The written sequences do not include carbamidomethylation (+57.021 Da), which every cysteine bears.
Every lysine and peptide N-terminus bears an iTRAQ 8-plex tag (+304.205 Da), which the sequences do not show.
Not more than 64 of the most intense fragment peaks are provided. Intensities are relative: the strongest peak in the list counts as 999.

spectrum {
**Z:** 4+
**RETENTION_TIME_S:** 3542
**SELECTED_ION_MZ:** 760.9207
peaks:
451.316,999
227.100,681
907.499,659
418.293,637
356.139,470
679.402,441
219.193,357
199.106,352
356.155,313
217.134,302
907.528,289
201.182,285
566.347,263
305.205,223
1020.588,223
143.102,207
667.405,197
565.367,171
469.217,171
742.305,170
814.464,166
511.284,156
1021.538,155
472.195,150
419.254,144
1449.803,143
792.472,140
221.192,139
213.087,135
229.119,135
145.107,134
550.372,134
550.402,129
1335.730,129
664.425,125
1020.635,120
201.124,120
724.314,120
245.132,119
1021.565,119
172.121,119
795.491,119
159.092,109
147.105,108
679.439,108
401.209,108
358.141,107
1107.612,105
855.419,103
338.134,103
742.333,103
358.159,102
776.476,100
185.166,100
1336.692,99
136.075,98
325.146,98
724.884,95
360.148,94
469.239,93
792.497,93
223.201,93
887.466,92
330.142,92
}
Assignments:
451.316 → y1
907.499 → y5-NH3
418.293 → b1
679.402 → b3
907.528 → b5
1020.588 → b6
565.367 → b2
511.284 → y6++
1335.730 → b9
664.425 → y3
1021.565 → y6
358.141 → int PEM
792.497 → b4
Proposed sequence: IFNLDLSNNLLVDPFPEMNVK - confident
Calculated mass: 3039.6565 Da
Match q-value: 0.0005
Stretches of unproven order: S7-N9, L10-F15, P16-M18, N19-V20

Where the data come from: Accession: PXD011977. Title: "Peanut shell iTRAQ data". The sample was prepared from Arachis hypogaea. Proteins were digested with trypsin. These spectra were measured on TripleTOF 5600.